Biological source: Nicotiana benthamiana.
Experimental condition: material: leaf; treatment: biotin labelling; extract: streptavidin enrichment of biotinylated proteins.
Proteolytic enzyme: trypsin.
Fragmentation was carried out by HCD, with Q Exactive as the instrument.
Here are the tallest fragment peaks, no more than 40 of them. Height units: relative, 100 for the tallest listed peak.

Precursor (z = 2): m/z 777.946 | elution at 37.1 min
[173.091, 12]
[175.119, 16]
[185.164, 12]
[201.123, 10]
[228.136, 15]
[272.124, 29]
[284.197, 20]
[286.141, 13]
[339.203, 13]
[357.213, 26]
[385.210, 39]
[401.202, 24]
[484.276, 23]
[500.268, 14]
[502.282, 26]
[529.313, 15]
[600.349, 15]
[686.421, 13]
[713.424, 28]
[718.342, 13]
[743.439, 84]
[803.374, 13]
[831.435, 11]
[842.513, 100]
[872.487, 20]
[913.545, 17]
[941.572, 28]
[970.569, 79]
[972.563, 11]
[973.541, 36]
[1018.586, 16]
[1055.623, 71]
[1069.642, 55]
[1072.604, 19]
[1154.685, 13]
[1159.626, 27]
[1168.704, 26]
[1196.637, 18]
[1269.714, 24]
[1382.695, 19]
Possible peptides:
1. ATLDVNVVGPISLTR: 0.99
Modified residues: none | Chemical formula: C68H119N19O22 | Calculated mass: 1553.8777 Da | Share of listed intensity explained: 38% | Bond coverage: 9 of 14 | Measured neutral mass: 1553.877 Da
Ion assignments: 842.513 y8 | 743.439 y7 | 1055.623 y10 | 941.572 y9 | 401.202 b4 | 1269.714 y12 | 175.119 y1 | 500.268 b5 | 1154.685 y11 | 686.421 y6 | 173.091 b2